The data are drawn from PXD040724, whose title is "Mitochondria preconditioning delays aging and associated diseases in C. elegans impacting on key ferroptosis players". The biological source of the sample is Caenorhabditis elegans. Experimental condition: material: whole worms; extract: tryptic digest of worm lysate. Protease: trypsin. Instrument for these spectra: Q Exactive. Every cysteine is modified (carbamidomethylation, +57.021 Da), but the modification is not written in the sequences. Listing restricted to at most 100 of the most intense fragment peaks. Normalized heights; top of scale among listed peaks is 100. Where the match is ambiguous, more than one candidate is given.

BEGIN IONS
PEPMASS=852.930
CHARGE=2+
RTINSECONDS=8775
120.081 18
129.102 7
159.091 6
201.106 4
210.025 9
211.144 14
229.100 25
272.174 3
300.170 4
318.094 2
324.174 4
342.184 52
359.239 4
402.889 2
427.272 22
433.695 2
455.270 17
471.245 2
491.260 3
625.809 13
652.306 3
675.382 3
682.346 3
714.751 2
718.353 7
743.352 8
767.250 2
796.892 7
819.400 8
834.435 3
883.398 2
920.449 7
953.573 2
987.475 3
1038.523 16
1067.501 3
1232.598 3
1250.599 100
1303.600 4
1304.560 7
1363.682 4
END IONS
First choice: IPMIPDGFSSVSDALR
Confidence: 90%
Other contenders: -
Calculated monoisotopic mass: 1703.8553 Da
Bonds covered: 7 of 15
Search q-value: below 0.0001
Taxon: Caenorhabditis elegans
Stretches of unproven order: I1-P2, P5-D6, S9-D13, A14-R16
Matched peaks:
359.239,y_3
834.435,y_8
491.260,y_9^2
1038.523,y_10
1250.599,y_12
625.809,y_12^2
1363.682,y_13
682.346,y_13^2
211.144,b_2
342.184,b_3
455.270,b_4
1232.598,y_12-H2O
324.174,b_3-H2O
427.272,a_4
201.106,int PM-CO
229.100,int PM
120.081,immonium F